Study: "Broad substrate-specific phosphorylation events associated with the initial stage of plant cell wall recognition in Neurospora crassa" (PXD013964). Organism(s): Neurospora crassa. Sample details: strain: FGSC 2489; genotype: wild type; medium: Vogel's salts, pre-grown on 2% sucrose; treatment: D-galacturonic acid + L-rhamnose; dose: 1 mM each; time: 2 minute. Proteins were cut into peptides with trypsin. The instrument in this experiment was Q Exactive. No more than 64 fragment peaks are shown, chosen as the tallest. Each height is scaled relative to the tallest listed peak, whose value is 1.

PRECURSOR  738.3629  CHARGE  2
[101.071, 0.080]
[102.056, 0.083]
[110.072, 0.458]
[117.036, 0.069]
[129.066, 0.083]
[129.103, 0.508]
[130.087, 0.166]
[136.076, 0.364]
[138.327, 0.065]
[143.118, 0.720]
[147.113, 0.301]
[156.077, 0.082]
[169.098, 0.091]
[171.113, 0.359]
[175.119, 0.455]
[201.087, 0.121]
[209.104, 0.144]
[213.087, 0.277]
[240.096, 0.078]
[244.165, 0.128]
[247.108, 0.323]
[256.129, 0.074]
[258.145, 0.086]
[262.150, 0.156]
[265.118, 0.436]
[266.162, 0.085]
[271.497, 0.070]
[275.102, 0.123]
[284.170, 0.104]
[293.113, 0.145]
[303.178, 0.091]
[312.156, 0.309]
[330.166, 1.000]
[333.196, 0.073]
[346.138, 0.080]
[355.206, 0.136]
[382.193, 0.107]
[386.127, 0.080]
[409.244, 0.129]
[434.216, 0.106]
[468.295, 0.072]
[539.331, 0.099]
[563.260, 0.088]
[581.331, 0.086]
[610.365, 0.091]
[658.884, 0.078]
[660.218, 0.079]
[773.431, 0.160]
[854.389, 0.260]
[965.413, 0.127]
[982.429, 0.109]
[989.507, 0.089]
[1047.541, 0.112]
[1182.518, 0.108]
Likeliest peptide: AVSDNSEYAAIAHK (99%)
Mods: none
Backbone bonds with an ion: 10 of 13
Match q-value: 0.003
Measured neutral mass: 1474.711 Da
Specificity: one end was not made by the enzyme
Order taken from the database: A1-V2, D4-N5, S6-E7
Marked peaks:
[101.071, 0.080] (?)
[102.056, 0.083] (Imm-E)
[110.072, 0.458] (Imm-H)
[117.036, 0.069] (?)
[129.066, 0.083] (?)
[129.103, 0.508] (y1-H2O)
[130.087, 0.166] (y1-NH3)
[136.076, 0.364] (Imm-Y)
[138.327, 0.065] (?)
[143.118, 0.720] (a2)
[147.113, 0.301] (y1)
[156.077, 0.082] (?)
[169.098, 0.091] (?)
[171.113, 0.359] (b2)
[175.119, 0.455] (?)
[201.087, 0.121] (?)
[209.104, 0.144] (?)
[213.087, 0.277] (?)
[240.096, 0.078] (?)
[244.165, 0.128] (?)
[247.108, 0.323] (?)
[256.129, 0.074] (?)
[258.145, 0.086] (b3)
[262.150, 0.156] (?)
[265.118, 0.436] (?)
[266.162, 0.085] (y2-H2O)
[271.497, 0.070] (?)
[275.102, 0.123] (?)
[284.170, 0.104] (y2)
[293.113, 0.145] (?)
[303.178, 0.091] (?)
[312.156, 0.309] (?)
[330.166, 1.000] (?)
[333.196, 0.073] (?)
[346.138, 0.080] (?)
[355.206, 0.136] (y3)
[382.193, 0.107] (?)
[386.127, 0.080] (?)
[409.244, 0.129] (?)
[434.216, 0.106] (?)
[468.295, 0.072] (y4)
[539.331, 0.099] (y5)
[563.260, 0.088] (?)
[581.331, 0.086] (?)
[610.365, 0.091] (y6)
[658.884, 0.078] (?)
[660.218, 0.079] (?)
[773.431, 0.160] (y7)
[854.389, 0.260] (?)
[965.413, 0.127] (?)
[982.429, 0.109] (?)
[989.507, 0.089] (y9)
[1047.541, 0.112] (?)
[1182.518, 0.108] (?)